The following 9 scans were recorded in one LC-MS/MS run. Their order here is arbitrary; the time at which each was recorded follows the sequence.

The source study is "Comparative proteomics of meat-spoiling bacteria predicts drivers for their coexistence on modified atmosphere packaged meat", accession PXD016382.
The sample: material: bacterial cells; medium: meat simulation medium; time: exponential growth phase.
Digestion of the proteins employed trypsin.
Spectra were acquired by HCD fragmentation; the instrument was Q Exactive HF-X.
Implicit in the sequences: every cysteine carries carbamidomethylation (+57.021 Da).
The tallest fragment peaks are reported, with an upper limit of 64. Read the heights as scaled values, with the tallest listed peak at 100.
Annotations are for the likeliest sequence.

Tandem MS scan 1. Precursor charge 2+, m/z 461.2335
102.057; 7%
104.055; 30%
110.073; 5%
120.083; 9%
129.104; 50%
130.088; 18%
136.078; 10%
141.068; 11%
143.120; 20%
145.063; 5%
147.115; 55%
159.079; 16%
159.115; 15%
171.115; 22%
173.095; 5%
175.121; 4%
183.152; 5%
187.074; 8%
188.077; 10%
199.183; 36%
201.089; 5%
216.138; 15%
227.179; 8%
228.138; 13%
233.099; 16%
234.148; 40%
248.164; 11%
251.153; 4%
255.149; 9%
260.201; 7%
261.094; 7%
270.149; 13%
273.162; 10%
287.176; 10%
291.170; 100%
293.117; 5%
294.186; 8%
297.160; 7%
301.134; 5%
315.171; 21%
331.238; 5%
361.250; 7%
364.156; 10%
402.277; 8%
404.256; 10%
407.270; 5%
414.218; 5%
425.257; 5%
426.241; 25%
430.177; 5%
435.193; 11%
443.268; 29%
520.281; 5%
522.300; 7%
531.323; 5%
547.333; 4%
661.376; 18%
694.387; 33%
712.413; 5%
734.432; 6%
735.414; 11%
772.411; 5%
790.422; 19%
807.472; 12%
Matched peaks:
m/z 147.115: y1
m/z 248.164: y2
m/z 361.250: y3
m/z 547.333: y4
m/z 661.376: y5
m/z 790.422: y6
m/z 261.094: b2
m/z 129.104: y1-H2O
m/z 130.088: y1-NH3
m/z 772.411: y6-H2O
m/z 233.099: a2
m/z 414.218: NWL internal
m/z 430.177: ENW internal
m/z 102.057: imm E
m/z 104.055: imm M
Proposed sequence: MENWLTK
Chance of being right: 0.99
Eluted at 42.3 min

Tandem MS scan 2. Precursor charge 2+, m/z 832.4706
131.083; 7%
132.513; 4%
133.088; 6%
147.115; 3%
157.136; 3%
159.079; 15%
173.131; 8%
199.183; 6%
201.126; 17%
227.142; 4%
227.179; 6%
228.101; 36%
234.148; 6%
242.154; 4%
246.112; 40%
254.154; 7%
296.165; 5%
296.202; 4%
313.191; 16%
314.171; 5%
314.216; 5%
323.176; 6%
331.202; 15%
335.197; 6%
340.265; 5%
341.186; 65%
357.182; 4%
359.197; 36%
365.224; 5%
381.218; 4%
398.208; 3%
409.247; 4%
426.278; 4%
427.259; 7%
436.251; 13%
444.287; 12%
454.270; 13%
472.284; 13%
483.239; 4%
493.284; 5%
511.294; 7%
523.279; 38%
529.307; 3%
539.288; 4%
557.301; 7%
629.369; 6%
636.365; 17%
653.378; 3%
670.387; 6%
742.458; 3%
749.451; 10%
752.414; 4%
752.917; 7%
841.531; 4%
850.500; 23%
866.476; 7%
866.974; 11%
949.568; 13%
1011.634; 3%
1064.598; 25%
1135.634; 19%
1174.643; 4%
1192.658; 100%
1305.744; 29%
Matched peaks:
m/z 147.115: y1
m/z 234.148: y2
m/z 335.197: y3
m/z 523.279: y5
m/z 636.365: y6
m/z 749.451: y7
m/z 850.500: y8
m/z 949.568: y9
m/z 1064.598: y10
m/z 1135.634: y11
m/z 1192.658: y12
m/z 1305.744: y13
m/z 653.378: y13^2
m/z 159.079: b2
m/z 246.112: b3
m/z 359.197: b4
m/z 472.284: b5
m/z 529.307: b6
m/z 1174.643: y12-H2O
m/z 228.101: b3-H2O
m/z 341.186: b4-H2O
m/z 454.270: b5-H2O
m/z 511.294: b6-H2O
m/z 131.083: a2
m/z 331.202: a4
m/z 444.287: a5
m/z 173.131: SL-CO internal
m/z 199.183: LL-CO internal
m/z 201.126: SL internal
m/z 227.179: LL internal
m/z 242.154: LGA internal
m/z 357.182: LGAD internal
Proposed sequence: SASLLGADVTLISTTSK
Chance of being right: 0.99
Eluted at 55.5 min

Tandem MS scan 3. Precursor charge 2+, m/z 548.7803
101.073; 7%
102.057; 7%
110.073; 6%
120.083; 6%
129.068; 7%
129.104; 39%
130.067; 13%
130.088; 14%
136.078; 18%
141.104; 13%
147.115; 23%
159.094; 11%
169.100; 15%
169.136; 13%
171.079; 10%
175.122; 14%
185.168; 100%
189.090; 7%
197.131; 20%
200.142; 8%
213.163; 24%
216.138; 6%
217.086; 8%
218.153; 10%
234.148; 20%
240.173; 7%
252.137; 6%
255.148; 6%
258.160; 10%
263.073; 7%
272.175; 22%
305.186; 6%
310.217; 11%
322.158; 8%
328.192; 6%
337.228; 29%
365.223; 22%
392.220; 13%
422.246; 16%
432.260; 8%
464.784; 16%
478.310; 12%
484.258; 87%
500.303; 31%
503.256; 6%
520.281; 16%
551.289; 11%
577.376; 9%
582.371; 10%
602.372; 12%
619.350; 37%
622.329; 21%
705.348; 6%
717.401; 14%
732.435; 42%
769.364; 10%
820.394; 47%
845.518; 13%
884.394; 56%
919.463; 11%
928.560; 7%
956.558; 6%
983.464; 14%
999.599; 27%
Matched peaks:
m/z 147.115: y1
m/z 218.153: y2
m/z 365.223: y3
m/z 422.246: y4
m/z 551.289: y5
m/z 622.329: y6
m/z 769.364: y7
m/z 884.394: y8
m/z 983.464: y9
m/z 213.163: b2
m/z 328.192: b3
m/z 129.104: y1-H2O
m/z 130.088: y1-NH3
m/z 200.142: y2-H2O
m/z 820.394: y8-CH4SO
m/z 919.463: y9-CH4SO
m/z 185.168: a2
m/z 102.057: imm E
m/z 120.083: imm F
Proposed sequence: IVDM[+15.9949]AEGFAK
Chance of being right: 0.99
Eluted at 37.7 min

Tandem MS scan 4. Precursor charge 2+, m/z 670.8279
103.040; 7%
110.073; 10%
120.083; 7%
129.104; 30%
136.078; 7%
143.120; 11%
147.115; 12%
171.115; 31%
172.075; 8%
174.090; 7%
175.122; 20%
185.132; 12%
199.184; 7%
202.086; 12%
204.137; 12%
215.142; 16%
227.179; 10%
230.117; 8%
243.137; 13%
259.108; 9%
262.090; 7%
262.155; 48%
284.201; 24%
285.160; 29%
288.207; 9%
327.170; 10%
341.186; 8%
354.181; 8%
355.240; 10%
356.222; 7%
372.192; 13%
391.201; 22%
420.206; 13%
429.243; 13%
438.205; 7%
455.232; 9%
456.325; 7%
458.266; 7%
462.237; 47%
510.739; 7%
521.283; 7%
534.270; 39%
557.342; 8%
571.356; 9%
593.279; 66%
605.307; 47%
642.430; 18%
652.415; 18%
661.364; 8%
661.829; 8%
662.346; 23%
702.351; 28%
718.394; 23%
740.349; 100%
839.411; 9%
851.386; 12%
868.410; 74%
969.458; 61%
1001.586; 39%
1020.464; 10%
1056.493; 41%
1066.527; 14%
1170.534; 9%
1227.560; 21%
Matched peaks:
m/z 175.122: y1
m/z 262.155: y2
m/z 391.201: y3
m/z 462.237: y4
m/z 593.279: y5
m/z 740.349: y6
m/z 868.410: y7
m/z 969.458: y8
m/z 1056.493: y9
m/z 1170.534: y10
m/z 1227.560: y11
m/z 171.115: b2
m/z 285.160: b3
m/z 372.192: b4
m/z 851.386: y7-NH3
m/z 354.181: b4-H2O
m/z 455.232: b5-H2O
m/z 143.120: a2
m/z 172.075: GN internal
m/z 174.090: NS-CO internal
m/z 202.086: NS internal
m/z 230.117: TQ internal
m/z 259.108: GNS internal
m/z 120.083: imm F
Proposed sequence: LGNSTQFMAESR
Chance of being right: 0.99
Eluted at 37.1 min

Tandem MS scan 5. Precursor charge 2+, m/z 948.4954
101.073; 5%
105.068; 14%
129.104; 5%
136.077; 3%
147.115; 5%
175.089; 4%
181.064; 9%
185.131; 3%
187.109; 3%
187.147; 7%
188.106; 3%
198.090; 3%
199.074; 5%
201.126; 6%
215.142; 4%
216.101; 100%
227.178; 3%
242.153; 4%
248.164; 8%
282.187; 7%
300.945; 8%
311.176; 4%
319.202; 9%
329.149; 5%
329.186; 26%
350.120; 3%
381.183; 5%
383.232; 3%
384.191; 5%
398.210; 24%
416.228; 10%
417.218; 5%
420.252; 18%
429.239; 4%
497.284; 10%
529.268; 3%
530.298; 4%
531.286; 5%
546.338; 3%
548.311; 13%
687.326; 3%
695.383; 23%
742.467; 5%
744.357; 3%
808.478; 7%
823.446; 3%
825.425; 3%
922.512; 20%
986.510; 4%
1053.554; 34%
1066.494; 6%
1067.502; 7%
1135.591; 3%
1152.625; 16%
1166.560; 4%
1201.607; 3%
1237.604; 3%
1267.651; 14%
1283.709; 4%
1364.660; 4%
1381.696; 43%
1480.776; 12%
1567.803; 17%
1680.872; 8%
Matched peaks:
m/z 147.115: y1
m/z 248.164: y2
m/z 319.202: y3
m/z 420.252: y4
m/z 548.311: y5
m/z 695.383: y6
m/z 922.512: y8
m/z 1053.554: y9
m/z 1152.625: y10
m/z 1267.651: y11
m/z 1381.696: y12
m/z 1480.776: y13
m/z 1567.803: y14
m/z 1680.872: y15
m/z 216.101: b2
m/z 329.186: b3
m/z 744.357: b7
m/z 1201.607: b11
m/z 129.104: y1-H2O
m/z 530.298: y5-H2O
m/z 531.286: y5-NH3
m/z 1135.591: y10-NH3
m/z 1364.660: y12-NH3
m/z 198.090: b2-H2O
m/z 199.074: b2-NH3
m/z 311.176: b3-H2O
m/z 398.210: b4-H2O
m/z 497.284: b5-H2O
m/z 825.425: b8-H2O
m/z 188.106: a2
m/z 187.109: SV internal
m/z 201.126: LS internal
m/z 242.153: QL internal
m/z 329.149: VND internal
m/z 101.073: imm Q
Proposed sequence: SQLSVNDVMNLFQTATK
Chance of being right: 0.99
Eluted at 63.4 min

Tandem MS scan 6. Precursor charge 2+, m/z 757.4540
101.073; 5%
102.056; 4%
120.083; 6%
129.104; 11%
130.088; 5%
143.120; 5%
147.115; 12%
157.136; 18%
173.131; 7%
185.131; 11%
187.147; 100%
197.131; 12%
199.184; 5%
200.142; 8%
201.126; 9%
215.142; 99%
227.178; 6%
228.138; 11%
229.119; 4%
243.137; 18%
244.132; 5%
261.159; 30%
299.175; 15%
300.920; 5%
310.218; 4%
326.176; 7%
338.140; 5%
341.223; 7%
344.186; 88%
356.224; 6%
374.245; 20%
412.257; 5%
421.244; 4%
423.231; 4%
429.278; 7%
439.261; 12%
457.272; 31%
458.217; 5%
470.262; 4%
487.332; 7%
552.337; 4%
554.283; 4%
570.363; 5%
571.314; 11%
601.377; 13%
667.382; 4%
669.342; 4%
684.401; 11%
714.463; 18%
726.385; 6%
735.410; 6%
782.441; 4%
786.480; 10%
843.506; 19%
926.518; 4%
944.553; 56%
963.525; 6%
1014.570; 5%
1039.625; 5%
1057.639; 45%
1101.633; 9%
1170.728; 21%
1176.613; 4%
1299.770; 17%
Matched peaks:
m/z 147.115: y1
m/z 261.159: y2
m/z 374.245: y3
m/z 487.332: y4
m/z 601.377: y5
m/z 714.463: y6
m/z 843.506: y7
m/z 944.553: y8
m/z 1057.639: y9
m/z 1170.728: y10
m/z 1299.770: y11
m/z 215.142: b2
m/z 344.186: b3
m/z 457.272: b4
m/z 570.363: b5
m/z 129.104: y1-H2O
m/z 130.088: y1-NH3
m/z 244.132: y2-NH3
m/z 1039.625: y9-H2O
m/z 197.131: b2-H2O
m/z 326.176: b3-H2O
m/z 439.261: b4-H2O
m/z 782.441: b7-H2O
m/z 187.147: a2
m/z 429.278: a4
m/z 199.184: IL-CO internal
m/z 200.142: LN-CO internal
m/z 227.178: IL internal
m/z 228.138: LN internal
m/z 243.137: LE internal
m/z 341.223: LNI internal
m/z 356.224: LEI internal
m/z 102.056: imm E
Proposed sequence: TLEILTELNIINK
Chance of being right: 0.99
Eluted at 62.7 min

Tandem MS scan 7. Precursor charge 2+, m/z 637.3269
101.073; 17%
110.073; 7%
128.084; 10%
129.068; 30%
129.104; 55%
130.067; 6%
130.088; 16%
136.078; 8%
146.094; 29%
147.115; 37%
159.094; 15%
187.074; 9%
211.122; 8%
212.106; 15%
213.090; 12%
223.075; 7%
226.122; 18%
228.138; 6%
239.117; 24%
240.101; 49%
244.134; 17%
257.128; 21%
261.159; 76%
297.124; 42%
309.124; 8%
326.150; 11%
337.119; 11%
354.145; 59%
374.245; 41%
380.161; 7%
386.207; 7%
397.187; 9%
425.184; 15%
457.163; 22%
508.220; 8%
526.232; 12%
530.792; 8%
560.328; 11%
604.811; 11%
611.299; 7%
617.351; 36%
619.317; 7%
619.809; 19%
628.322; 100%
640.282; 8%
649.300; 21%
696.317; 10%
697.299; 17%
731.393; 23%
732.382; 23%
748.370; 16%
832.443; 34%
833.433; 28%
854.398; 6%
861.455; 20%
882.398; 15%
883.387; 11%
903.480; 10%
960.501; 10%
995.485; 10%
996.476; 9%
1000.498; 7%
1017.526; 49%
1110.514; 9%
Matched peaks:
m/z 147.115: y1
m/z 261.159: y2
m/z 374.245: y3
m/z 560.328: y4
m/z 617.351: y5
m/z 731.393: y6
m/z 832.443: y7
m/z 903.480: y8
m/z 960.501: y9
m/z 1017.526: y10
m/z 257.128: b2
m/z 129.104: y1-H2O
m/z 130.088: y1-NH3
m/z 244.134: y2-NH3
m/z 1000.498: y10-NH3
m/z 239.117: b2-H2O
m/z 240.101: b2-NH3
m/z 297.124: b3-NH3
m/z 354.145: b4-NH3
m/z 425.184: b5-NH3
m/z 526.232: b6-NH3
m/z 640.282: b7-NH3
m/z 696.317: b8-H2O
m/z 697.299: b8-NH3
m/z 882.398: b9-H2O
m/z 883.387: b9-NH3
m/z 995.485: b10-H2O
m/z 996.476: b10-NH3
m/z 1110.514: b11-NH3
m/z 101.073: a1
m/z 628.322: precursor-H2O^2
m/z 129.068: GA internal
m/z 228.138: LN internal
m/z 159.094: imm W
Proposed sequence: QQGGATNGWLNK
Chance of being right: 0.99
Eluted at 35.8 min

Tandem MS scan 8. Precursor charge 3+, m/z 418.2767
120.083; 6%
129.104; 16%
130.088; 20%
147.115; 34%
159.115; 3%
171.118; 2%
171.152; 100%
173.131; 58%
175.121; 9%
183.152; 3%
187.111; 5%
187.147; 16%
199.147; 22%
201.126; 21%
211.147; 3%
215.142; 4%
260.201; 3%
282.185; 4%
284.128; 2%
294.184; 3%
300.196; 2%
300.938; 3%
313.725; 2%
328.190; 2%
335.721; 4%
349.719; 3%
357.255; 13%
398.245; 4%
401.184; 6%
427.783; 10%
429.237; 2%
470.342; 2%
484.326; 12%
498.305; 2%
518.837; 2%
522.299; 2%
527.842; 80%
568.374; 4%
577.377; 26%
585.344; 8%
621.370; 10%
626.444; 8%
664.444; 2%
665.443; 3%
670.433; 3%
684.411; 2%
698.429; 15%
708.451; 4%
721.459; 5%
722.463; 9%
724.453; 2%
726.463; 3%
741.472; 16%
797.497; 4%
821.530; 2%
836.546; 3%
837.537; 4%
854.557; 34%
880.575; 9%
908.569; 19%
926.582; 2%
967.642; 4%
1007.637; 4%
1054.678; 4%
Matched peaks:
m/z 147.115: y1
m/z 260.201: y2
m/z 357.255: y3
m/z 470.342: y4
m/z 626.444: y5
m/z 313.725: y5^2
m/z 741.472: y6
m/z 854.557: y7
m/z 427.783: y7^2
m/z 967.642: y8
m/z 484.326: y8^2
m/z 1054.678: y9
m/z 527.842: y9^2
m/z 577.377: y10^2
m/z 199.147: b2
m/z 129.104: y1-H2O
m/z 130.088: y1-NH3
m/z 836.546: y7-H2O
m/z 837.537: y7-NH3
m/z 518.837: y9-H2O^2
m/z 568.374: y10-H2O^2
m/z 171.152: a2
m/z 159.115: VS-CO internal
m/z 173.131: SL-CO internal
m/z 183.152: LP-CO internal
m/z 187.111: VS internal
m/z 201.126: SL internal
m/z 211.147: LP internal
m/z 282.185: VSL-H2O internal
m/z 300.196: VSL internal
m/z 429.237: SLLD internal
Proposed sequence: VVSLLDRLPLK
Chance of being right: 0.99
Eluted at 53.1 min

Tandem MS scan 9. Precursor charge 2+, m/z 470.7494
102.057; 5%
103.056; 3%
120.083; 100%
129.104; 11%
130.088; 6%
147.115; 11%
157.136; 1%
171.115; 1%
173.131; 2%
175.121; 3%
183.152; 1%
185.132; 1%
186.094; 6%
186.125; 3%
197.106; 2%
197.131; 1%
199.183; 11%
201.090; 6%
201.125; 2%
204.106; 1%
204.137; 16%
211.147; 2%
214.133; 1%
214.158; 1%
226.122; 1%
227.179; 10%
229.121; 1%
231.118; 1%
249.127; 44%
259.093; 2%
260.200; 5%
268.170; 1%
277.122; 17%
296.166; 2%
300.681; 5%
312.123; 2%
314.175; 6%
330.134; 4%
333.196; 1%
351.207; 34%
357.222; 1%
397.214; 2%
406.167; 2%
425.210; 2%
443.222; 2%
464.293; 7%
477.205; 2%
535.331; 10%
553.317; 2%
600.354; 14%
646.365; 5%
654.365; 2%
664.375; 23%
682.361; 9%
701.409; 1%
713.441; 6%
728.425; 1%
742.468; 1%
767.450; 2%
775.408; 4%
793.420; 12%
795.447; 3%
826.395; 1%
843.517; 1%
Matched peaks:
m/z 147.115: y1
m/z 204.137: y2
m/z 351.207: y3
m/z 464.293: y4
m/z 535.331: y5
m/z 268.170: y5^2
m/z 664.375: y6
m/z 793.420: y7
m/z 397.214: y7^2
m/z 277.122: b2
m/z 406.167: b3
m/z 477.205: b4
m/z 129.104: y1-H2O
m/z 130.088: y1-NH3
m/z 186.125: y2-H2O
m/z 333.196: y3-H2O
m/z 646.365: y6-H2O
m/z 775.408: y7-H2O
m/z 249.127: a2
m/z 157.136: AI-CO internal
m/z 185.132: AI internal
m/z 201.090: EA internal
m/z 296.166: EAI-H2O internal
m/z 312.123: EEA-H2O internal
m/z 314.175: EAI internal
m/z 330.134: EEA internal
m/z 443.222: EEAI internal
m/z 102.057: imm E
m/z 120.083: imm F
Proposed sequence: FEEAIFGK
Chance of being right: 0.99
Eluted at 44.4 min